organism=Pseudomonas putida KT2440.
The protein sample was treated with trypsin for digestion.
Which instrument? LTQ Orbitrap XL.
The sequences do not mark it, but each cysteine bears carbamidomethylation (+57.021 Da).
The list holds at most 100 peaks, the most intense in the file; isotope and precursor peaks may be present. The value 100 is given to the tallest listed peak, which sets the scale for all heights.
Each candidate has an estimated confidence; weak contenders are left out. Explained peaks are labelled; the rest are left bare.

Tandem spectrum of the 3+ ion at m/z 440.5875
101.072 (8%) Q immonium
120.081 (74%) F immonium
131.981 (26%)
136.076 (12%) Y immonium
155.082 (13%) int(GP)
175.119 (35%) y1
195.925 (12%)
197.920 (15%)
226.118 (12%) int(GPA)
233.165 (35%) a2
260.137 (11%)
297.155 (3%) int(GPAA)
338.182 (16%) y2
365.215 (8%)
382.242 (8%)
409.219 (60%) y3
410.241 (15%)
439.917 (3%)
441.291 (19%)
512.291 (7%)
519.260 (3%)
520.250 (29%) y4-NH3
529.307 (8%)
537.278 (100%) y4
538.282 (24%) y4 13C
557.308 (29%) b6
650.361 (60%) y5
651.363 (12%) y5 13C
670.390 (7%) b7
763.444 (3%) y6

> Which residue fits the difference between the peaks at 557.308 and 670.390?
The peaks are 113.082 apart, matching leucine or isoleucine (L/I) with residue mass 113.084.

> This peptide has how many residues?
Its length is 12 residues.

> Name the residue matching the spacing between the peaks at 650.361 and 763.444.
They sit 113.083 apart, and that matches leucine or isoleucine (L/I) (residue mass 113.084).

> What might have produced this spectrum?
#1 FLGPAALLQAYR - 0.99